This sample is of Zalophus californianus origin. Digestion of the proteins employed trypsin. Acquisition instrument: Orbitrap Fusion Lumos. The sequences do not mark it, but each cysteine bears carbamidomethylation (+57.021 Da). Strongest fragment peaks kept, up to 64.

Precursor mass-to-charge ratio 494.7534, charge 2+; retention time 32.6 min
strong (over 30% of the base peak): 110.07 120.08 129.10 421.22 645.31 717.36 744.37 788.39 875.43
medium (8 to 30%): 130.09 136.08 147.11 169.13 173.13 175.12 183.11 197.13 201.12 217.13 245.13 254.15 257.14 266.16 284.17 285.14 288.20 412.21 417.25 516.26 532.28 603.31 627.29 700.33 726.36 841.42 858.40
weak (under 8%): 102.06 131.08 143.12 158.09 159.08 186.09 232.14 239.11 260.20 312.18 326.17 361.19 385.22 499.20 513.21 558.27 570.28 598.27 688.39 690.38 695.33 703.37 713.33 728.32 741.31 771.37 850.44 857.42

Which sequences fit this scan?
FPVEMTHK
ID confidence: 99%

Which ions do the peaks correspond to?
immonium E (102.06); immonium H (110.07); immonium F (120.08); y1-H2O (129.10); y1-NH3 (130.09); y1 (147.11); a2 (217.13); b2 (245.13); y2-H2O (266.16); y2 (284.17); int. PVE (326.17); y3 (385.22); y7-H2O(2+) (412.21); y7(2+) (421.22); int. EMTH (499.20); y4 (516.26); int. PVEMT (558.27); y5-H2O (627.29); y5 (645.31); int. PVEMTH (695.33); y6-H2O (726.36); y6 (744.37); y7 (841.42)
Looks chimeric with: ISANADELR (2+, m/z 494.76): y1 (175.12); b2 (201.12); y2 (288.20); y3 (417.25); y4 (532.28); y5 (603.31); y6 (717.36); y7 (788.39); y8 (875.43)